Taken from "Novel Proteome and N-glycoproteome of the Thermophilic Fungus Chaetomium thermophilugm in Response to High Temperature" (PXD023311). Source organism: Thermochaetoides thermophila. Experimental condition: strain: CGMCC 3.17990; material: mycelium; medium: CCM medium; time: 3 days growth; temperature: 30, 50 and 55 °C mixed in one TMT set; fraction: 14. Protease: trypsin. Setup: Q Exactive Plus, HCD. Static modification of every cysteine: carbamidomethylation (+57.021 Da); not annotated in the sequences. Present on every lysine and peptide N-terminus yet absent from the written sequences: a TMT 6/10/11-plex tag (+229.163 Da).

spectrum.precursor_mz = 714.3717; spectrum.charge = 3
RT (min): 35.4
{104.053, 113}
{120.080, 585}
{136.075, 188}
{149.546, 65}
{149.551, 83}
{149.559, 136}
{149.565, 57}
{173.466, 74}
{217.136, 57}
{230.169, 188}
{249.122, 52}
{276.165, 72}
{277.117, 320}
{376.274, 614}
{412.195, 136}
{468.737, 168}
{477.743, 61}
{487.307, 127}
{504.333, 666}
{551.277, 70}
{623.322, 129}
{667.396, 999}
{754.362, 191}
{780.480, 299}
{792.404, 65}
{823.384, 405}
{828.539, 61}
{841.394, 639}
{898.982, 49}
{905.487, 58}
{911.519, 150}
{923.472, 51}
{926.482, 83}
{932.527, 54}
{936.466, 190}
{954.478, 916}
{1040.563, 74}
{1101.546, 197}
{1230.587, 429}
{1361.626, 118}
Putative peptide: YTEMSIFEMLYQK
Certainty: 99%
Mods: only the fixed ones
Precursor error: -2.7 ppm
Intensity explained: 85%
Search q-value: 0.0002
Explained peaks: 104.053 (imm(M)); 120.080 (imm(F)); 136.075 (imm(Y)); 230.169 (intact tag); 249.122 (internal-FE-28); 277.117 (internal-FE); 376.274 (y1); 487.307 (y2-17); 504.333 (y2); 623.322 (b3); 667.396 (y3); 754.362 (b4); 780.480 (y4); 823.384 (b5-18); 841.394 (b5); 911.519 (y5); 926.482 (a6); 936.466 (b6-18); 954.478 (b6); 1040.563 (y6); 1101.546 (b7); 1230.587 (b8); 1361.626 (b9)